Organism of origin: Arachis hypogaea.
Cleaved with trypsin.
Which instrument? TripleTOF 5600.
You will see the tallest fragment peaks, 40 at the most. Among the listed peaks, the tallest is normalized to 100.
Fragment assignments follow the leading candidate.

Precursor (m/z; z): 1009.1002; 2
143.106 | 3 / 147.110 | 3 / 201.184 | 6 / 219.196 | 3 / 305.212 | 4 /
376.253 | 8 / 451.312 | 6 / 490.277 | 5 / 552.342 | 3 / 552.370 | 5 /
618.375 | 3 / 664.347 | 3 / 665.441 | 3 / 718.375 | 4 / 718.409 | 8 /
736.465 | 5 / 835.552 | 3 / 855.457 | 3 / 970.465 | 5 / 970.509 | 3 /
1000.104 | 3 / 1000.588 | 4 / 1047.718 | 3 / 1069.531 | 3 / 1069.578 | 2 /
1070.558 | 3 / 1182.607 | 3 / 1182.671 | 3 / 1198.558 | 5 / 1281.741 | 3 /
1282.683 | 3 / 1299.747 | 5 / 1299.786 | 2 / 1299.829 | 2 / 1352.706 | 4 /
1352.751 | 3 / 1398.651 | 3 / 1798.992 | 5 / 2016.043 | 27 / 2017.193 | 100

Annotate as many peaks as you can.
  305.212 whole tag
  376.253 b1
  451.312 y1
  552.370 y2
  665.441 y3
  718.409 b4
  835.552 y5
  855.457 b5
  1000.104 p-H2O++
  1000.588 p-NH3++
  1047.718 y7
  1069.578 b7
  1299.786 y9
  1352.751 b10
  2017.193 p

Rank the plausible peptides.
1) (+304.21)-ANLDHDVIVALTK(+304.21): firm, 99%